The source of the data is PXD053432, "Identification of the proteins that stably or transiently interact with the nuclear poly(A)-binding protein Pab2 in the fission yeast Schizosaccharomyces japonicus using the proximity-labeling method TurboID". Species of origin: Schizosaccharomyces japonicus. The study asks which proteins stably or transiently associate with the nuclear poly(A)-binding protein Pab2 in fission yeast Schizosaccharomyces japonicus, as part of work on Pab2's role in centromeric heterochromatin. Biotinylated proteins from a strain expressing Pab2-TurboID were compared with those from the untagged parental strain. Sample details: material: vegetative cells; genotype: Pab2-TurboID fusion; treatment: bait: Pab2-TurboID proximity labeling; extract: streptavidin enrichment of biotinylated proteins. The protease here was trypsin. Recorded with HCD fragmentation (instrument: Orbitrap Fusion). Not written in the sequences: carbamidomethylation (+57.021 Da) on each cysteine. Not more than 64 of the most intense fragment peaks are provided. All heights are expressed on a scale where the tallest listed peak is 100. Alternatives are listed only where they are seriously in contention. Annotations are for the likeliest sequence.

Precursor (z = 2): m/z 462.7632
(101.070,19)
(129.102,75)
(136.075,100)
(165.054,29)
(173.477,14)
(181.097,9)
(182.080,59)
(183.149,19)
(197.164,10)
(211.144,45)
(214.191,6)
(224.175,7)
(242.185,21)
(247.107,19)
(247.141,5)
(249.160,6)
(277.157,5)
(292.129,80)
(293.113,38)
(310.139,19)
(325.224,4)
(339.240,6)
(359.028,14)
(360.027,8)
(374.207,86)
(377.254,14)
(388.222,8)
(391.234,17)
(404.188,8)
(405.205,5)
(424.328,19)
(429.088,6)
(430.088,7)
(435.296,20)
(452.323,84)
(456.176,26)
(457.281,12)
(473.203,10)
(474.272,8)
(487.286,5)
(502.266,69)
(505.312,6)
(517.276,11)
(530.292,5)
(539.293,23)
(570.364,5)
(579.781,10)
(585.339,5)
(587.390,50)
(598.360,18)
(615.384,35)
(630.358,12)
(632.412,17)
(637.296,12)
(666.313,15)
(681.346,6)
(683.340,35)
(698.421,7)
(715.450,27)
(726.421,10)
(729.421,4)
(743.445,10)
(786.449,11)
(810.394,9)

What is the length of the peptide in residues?
7 amino acid residues.

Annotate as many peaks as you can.
182.080 (y1); 310.139 (y2); 473.203 (y3); 683.340 (y5); 242.185 (b2); 339.240 (b3); 452.323 (b4); 615.384 (b5); 743.445 (b6); 292.129 (y2-H2O); 293.113 (y2-NH3); 456.176 (y3-NH3); 666.313 (y5-NH3); 224.175 (b2-H2O); 435.296 (b4-NH3); 598.360 (b5-NH3); 726.421 (b6-NH3); 214.191 (a2); 424.328 (a4); 587.390 (a5); 715.450 (a6); 374.207 (internal PLY); 502.266 (internal PLYQ); 101.070 (Q immonium); 136.075 (Y immonium)

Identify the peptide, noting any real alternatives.
1) KIPLYQY 0.98

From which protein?
phosphopyruvate hydratase (SJAG_02369, B6K2A1), residues 127 to 133 (shared; other genes: 2).

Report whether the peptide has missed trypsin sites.
1 missed: after K1.